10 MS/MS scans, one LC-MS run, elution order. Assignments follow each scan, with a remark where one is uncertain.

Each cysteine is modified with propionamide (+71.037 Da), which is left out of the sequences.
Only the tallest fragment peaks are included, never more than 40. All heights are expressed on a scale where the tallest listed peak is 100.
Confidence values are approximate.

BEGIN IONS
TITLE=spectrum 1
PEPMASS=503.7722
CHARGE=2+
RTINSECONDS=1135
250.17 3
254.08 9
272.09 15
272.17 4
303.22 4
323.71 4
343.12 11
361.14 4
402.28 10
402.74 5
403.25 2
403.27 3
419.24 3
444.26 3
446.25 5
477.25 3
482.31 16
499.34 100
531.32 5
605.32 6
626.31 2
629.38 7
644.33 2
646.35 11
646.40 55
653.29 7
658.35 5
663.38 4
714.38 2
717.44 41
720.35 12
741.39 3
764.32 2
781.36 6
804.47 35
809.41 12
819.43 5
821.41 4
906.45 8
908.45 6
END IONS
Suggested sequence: DSSAFPVKR [0.99]
Elemental formula: C44H71N13O14
Precursor mass error: +5.5 ppm
Cleavages seen: 7 of 8
From protein: DmX-like protein 2 (DMXL2, Q8TDJ6)
Protein's organism: Homo sapiens
Order not fixed by the main ion series: K8-R9
Interpreted peaks: 303.22 (y2+), 402.28 (y3+), 499.34 (y4+), 250.17 (y4++), 646.40 (y5+), 323.71 (y5++), 717.44 (y6+), 804.47 (y7+), 402.74 (y7++), 446.25 (y8++), 361.14 (b4+), 482.31 (y4-NH3+), 629.38 (y5-NH3+), 272.09 (b3-H2O+), 343.12 (b4-H2O+)

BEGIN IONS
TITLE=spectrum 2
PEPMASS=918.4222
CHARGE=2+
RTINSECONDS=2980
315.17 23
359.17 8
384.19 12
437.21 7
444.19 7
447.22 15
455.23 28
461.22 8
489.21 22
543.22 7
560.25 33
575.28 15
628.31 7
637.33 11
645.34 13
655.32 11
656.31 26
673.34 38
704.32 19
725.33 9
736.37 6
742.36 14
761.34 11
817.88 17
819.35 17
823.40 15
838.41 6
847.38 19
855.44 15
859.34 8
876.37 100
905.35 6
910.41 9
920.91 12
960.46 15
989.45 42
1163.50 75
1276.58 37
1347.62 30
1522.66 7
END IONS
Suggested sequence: SNLCALCIGDEQGENK [0.99]
Elemental formula: C73H122N22O29S2
Precursor mass error: +5.9 ppm
Cleavages seen: 11 of 15
From protein: Lactotransferrin (LTF, P02788)
Protein's organism: Homo sapiens
Order not fixed by the main ion series: S1-N2, G13-K16
Interpreted peaks: 447.22 (y4+), 575.28 (y5+), 704.32 (y6+), 819.35 (y7+), 876.37 (y8+), 989.45 (y9+), 1163.50 (y10+), 1276.58 (y11+), 1347.62 (y12+), 761.34 (y13++), 817.88 (y14++), 315.17 (b3+), 489.21 (b4+), 560.25 (b5+), 673.34 (b6+), 847.38 (b7+), 960.46 (b8+), 859.34 (y8-NH3+), 543.22 (b5-NH3+), 655.32 (b6-H2O+), 656.31 (b6-NH3+), 461.22 (a4+), 645.34 (a6+), 359.17 (internal LCA)

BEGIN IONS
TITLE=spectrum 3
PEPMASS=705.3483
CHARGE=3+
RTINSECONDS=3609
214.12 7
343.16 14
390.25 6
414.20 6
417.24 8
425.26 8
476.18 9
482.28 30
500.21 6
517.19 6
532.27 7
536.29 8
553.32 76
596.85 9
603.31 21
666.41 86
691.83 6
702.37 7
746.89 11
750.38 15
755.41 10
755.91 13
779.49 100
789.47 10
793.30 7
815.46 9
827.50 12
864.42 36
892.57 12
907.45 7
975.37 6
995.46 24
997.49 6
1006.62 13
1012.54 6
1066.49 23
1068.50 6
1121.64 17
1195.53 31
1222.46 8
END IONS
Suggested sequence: TAECETSEADNILLAGHLR [0.99]
Elemental formula: C87H144N26O33S
Precursor mass error: +5.7 ppm
Cleavages seen: 12 of 18
From protein: Ubiquitin carboxyl-terminal hydrolase 24 (USP24, Q9UPU5)
Protein's organism: Homo sapiens
Order not fixed by the main ion series: T1-C4, T6-S7, H17-R19
Interpreted peaks: 425.26 (y3+), 482.28 (y4+), 553.32 (y5+), 666.41 (y6+), 779.49 (y7+), 390.25 (y7++), 892.57 (y8+), 1006.62 (y9+), 1121.64 (y10+), 596.85 (y11++), 755.41 (y14++), 476.18 (b4+), 793.30 (b7+), 1222.46 (b11+), 536.29 (y5-NH3+), 746.89 (y14-NH3++), 975.37 (b9-H2O+), 755.91 (y14++ 13C)
Probably mixed in: NVEAMNFADIER, charge 2, m/z 704.83; its peaks: 343.16 (b3+), 414.20 (b4+), 417.24 (y3+), 532.27 (y4+), 603.31 (y5+), 750.38 (y6+), 864.42 (y7+), 995.46 (y8+), 1066.49 (y9+)

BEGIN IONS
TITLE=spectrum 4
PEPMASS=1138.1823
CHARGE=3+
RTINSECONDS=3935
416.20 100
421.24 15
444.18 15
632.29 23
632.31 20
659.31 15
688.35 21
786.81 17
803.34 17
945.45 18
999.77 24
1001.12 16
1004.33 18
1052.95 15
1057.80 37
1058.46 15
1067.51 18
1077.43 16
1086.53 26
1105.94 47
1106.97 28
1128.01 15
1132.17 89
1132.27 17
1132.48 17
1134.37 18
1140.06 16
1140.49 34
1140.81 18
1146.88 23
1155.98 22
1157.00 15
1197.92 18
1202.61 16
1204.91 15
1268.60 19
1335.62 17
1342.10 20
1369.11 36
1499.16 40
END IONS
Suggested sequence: QICPYGSGIIVGPDDSAVDM[+15.9949]DECKEPDVCK [0.60]
Interpreted peaks: 632.31 (y5+), 1077.43 (y18++), 1105.94 (y19++), 1369.11 (y25++), 1499.16 (y27++), 999.77 (y27+++), 416.20 (b3+), 1202.61 (b11+), 803.34 (b7-NH3+), 1086.53 (b10-NH3+), 1132.17 (p-H2O+++), 1132.48 (p-NH3+++)

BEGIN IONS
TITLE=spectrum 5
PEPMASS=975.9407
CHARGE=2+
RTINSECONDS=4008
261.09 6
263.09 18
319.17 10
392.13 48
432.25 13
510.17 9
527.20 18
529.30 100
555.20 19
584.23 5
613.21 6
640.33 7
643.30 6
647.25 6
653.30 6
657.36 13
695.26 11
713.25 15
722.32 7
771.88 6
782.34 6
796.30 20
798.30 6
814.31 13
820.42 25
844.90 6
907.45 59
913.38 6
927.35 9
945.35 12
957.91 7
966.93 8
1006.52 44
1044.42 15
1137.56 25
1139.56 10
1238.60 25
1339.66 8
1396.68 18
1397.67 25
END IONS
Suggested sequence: MMEYGTTMVSYQPLGDK [0.99]
Elemental formula: C84H131N19O28S3
Precursor mass error: +4.9 ppm
Cleavages seen: 13 of 16
From protein: Glutamate decarboxylase 2 (GAD2, Q05329)
Protein's organism: Homo sapiens
Order not fixed by the main ion series: G15-K17
Interpreted peaks: 319.17 (y3+), 432.25 (y4+), 529.30 (y5+), 657.36 (y6+), 820.42 (y7+), 907.45 (y8+), 1006.52 (y9+), 1137.56 (y10+), 1238.60 (y11+), 1339.66 (y12+), 1396.68 (y13+), 844.90 (y15++), 263.09 (b2+), 392.13 (b3+), 555.20 (b4+), 814.31 (b7+), 945.35 (b8+), 1044.42 (b9+), 640.33 (y6-NH3+), 695.26 (b6-H2O+), 796.30 (b7-H2O+), 927.35 (b8-H2O+), 527.20 (a4+), 966.93 (p-H2O++), 261.09 (internal ME), 1397.67 (y13+ 13C)

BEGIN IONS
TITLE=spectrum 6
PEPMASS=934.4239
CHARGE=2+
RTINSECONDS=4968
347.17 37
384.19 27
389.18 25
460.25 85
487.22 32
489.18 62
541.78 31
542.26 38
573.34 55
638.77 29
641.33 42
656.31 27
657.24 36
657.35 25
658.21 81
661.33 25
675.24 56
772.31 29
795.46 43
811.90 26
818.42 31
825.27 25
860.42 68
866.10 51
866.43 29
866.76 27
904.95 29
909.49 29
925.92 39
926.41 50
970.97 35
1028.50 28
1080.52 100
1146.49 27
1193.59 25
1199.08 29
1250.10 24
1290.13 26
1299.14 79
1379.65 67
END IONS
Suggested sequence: DMNQGELFDCALLGDR [0.90]
Elemental formula: C77H122N22O28S2
Precursor mass error: +4.9 ppm
Cleavages seen: 7 of 15
From protein: Deubiquitinating protein VCPIP1 (VCPIP1, Q96JH7)
Protein's organism: Homo sapiens
Order not fixed by the main ion series: D1-Q4, G5-E6, F8-D9, C10-A11, G14-R16
Interpreted peaks: 347.17 (y3+), 460.25 (y4+), 573.34 (y5+), 818.42 (y7+), 1080.52 (y9+), 1193.59 (y10+), 1379.65 (y12+), 489.18 (b4+), 675.24 (b6+), 657.24 (b6-H2O+), 658.21 (b6-NH3+), 925.92 (p-NH3++)

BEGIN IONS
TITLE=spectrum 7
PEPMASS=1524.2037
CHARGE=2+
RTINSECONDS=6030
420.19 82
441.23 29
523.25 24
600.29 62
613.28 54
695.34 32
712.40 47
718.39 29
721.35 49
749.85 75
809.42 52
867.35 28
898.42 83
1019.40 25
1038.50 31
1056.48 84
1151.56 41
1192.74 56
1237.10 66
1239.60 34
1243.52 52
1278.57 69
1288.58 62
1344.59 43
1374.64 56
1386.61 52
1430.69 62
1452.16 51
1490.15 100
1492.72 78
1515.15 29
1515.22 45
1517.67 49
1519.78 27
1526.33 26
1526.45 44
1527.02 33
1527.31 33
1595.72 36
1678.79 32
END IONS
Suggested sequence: GVFHGIENFINEASYMSILGM[+15.9949]TPGFGDK [0.55]; else GVFHGIENFINEASYM[+15.9949]SILGMTPGFGDK [0.05]
The doubt is over which residue is modified.
Interpreted peaks under the best match: 523.25 (y5+), 721.35 (y7+), 1038.50 (y10+), 441.23 (b4+), 1678.79 (b15+), 749.85 (b14-NH3++), 1515.22 (p-H2O++)

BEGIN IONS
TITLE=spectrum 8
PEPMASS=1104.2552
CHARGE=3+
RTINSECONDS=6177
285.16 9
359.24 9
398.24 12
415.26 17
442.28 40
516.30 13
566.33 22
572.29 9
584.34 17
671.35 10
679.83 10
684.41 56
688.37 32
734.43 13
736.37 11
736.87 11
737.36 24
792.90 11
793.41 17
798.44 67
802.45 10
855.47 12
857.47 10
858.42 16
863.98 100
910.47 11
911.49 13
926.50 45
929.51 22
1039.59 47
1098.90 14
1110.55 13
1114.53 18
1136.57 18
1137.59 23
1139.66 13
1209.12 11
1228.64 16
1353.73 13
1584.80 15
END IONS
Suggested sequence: GQVLSVCVEEENIIPYITNVLQNPDLALR [0.90]
Elemental formula: C146H240N38O47S
Precursor mass error: +4.8 ppm
Cleavages seen: 11 of 28
From protein: Clathrin heavy chain 1 (CLTC, Q00610)
Protein's organism: Homo sapiens
Order not fixed by the main ion series: G1-V3, S5-V6, C7-V8, E9-I14, P15-I17, T18-V20, P24-L26, A27-R29
Interpreted peaks: 359.24 (y3+), 684.41 (y6+), 798.44 (y7+), 926.50 (y8+), 1039.59 (y9+), 1353.73 (y12+), 863.98 (y15++), 285.16 (b3+), 398.24 (b4+), 584.34 (b6+), 857.47 (b8+), 1584.80 (b14+), 855.47 (y15-NH3++), 566.33 (b6-H2O+), 688.37 (internal PYITNV)

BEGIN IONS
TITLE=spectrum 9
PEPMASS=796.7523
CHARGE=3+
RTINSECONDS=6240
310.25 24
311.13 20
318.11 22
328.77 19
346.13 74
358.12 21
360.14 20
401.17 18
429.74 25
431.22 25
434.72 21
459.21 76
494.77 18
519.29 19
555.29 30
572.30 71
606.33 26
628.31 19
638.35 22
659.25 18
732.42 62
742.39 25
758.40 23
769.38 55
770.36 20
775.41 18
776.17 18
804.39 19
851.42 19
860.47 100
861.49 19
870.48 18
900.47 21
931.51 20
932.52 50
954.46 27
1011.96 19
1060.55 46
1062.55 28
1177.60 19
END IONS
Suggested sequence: TEDLIQSVLTEVEAQTIEELK [0.90]
Elemental formula: C103H174N24O40
Precursor mass error: +1.3 ppm
Cleavages seen: 7 of 20
From protein: 1-phosphatidylinositol 4,5-bisphosphate phosphodiesterase beta-1 (PLCB1, Q9NQ66)
Protein's organism: Homo sapiens
Order not fixed by the main ion series: T1-D3, Q6-V12, T16-K21
Interpreted peaks: 732.42 (y6+), 860.47 (y7+), 931.51 (y8+), 1060.55 (y9+), 346.13 (b3+), 459.21 (b4+), 572.30 (b5+), 900.47 (y16-NH3++), 769.38 (b7-H2O+), 770.36 (b7-NH3+)

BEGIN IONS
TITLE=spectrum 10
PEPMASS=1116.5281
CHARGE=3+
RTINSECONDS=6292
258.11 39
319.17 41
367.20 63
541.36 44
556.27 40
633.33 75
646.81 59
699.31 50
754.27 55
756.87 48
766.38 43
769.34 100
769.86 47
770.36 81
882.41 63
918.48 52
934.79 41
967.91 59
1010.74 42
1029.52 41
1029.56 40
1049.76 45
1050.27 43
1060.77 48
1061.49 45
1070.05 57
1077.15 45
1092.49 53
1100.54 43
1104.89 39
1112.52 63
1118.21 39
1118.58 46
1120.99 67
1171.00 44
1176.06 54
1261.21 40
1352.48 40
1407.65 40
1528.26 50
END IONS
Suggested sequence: [-17.0265]-QQNFNTGIKDFDFWLSEVEALLASEDYGK [0.60]
Interpreted peaks: 367.20 (y3+), 769.34 (y7+), 882.41 (y8+), 769.86 (b13++), 1112.52 (b10-NH3+), 556.27 (b10-H2O++), 770.36 (b13++ 13C)

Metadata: Taxonomy: Homo sapiens. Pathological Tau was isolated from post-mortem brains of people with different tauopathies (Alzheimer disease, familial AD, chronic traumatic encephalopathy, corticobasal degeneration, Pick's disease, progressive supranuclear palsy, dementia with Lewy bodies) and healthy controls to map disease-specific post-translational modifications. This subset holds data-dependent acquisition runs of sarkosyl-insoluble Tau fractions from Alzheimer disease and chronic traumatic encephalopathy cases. The sample: material: cerebral cortex; clinical group: Alzheimer disease; extract: sarkosyl-insoluble fraction. Protein digestion was performed with trypsin. The peptides were measured on timsTOF Pro.